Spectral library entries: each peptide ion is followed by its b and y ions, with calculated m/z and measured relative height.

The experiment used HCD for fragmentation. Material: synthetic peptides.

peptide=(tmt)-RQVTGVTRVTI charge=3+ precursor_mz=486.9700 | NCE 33
[132.10,347] [y1]
[193.64,347] [b1 2+]
[233.15,632] [y2]
[257.67,551] [b2 2+]
[307.20,184] [b3 2+]
[344.72,61] [y6 2+]
[357.73,306] [b4 2+]
[386.24,143] [b5 2+]
[386.27,204] [b1]
[423.76,82] [y8 2+]
[435.77,673] [b6 2+]
[473.29,224] [y9 2+]
[486.30,591] [b7 2+]
[488.32,143] [y4]
[564.35,61] [b8 2+]
[589.37,571] [y5]
[688.44,184] [y6]
[745.46,999] [y7]
[846.50,571] [y8]
[945.57,163] [y9]
[1073.63,82] [y10]

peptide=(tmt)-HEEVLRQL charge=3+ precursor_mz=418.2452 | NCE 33
[132.10,50] [y1]
[184.12,240] [b1 2+]
[248.64,310] [b2 2+]
[260.16,30] [y2]
[313.16,539] [b3 2+]
[362.70,70] [b4 2+]
[367.23,999] [b1]
[416.26,380] [y3]
[419.24,10] [b5 2+]
[496.27,360] [b2]
[497.29,170] [b6 2+]
[529.35,809] [y4]
[561.32,40] [b7 2+]
[625.31,390] [b3]
[628.41,519] [y5]
[724.38,80] [b4]
[757.46,230] [y6]
[837.47,10] [b5]
[886.50,50] [y7]

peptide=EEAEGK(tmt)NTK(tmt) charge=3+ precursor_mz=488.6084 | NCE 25
[259.09,170] [b2]
[330.13,70] [b3]
[376.28,400] [y1]
[437.23,50] [b6 2+]
[459.17,50] [b4]
[474.82,120] [y4 2+]
[503.33,999] [y5 2+]
[544.77,50] [b8 2+]
[567.85,509] [y6 2+]
[591.37,519] [y3]
[603.37,739] [y7 2+]

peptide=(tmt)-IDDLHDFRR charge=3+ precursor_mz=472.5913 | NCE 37
[166.11,10] [y2 2+]
[175.12,470] [y1]
[239.65,549] [y3 2+]
[297.16,80] [y4 2+]
[331.22,40] [y2]
[343.25,110] [b1]
[365.69,130] [y5 2+]
[412.23,30] [b5 2+]
[422.23,380] [y6 2+]
[458.28,210] [b2]
[469.74,70] [b6 2+]
[478.29,80] [y3]
[479.75,100] [y7 2+]
[537.26,30] [y8 2+]
[573.31,999] [b3]
[593.32,60] [y4]
[686.39,260] [b4]
[938.48,80] [b6]